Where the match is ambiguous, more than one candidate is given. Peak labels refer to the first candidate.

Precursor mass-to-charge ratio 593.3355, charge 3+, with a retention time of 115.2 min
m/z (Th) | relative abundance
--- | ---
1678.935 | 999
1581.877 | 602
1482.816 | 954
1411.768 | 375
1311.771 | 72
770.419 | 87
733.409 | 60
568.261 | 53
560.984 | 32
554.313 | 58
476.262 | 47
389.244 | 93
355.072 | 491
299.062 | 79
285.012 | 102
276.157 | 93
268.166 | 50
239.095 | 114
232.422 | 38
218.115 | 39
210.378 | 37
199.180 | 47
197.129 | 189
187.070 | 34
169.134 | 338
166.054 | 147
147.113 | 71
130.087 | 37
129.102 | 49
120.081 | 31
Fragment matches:
| m/z | ion |
|---|---|
| 129.102 | y1-H2O |
| 130.087 | y1-NH3 |
| 147.113 | y1 |
| 169.134 | a2 |
| 197.129 | b2 |
| 268.166 | int PVA |
| 276.157 | y2 |
| 389.244 | y3 |
| 1411.768 | y13 |
| 1482.816 | y14 |
| 1581.877 | y15 |
| 1678.935 | y16 |
Proposed sequence: VPVATGSLTELTVVLEK + a sodium ion in place of a proton (+21.982 Da) (site open) (0.40); else another sequence or form (0.60)
Precursor neutral mass: 1776.985 Da

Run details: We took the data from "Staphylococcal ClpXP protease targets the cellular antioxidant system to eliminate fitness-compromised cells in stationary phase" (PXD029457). This sample is of Staphylococcus aureus origin. 100 µg protein reduced (DTT), alkylated (iodoacetamide), trypsin digested, C18 cleaned; 500 ng on 50 cm PepMap C18 nanoLC, 155 min gradient; Orbitrap Fusion Lumos DDA, HCD, MS1 120k, MS2 30k. The protease here was trypsin. The data come from Orbitrap Fusion Lumos.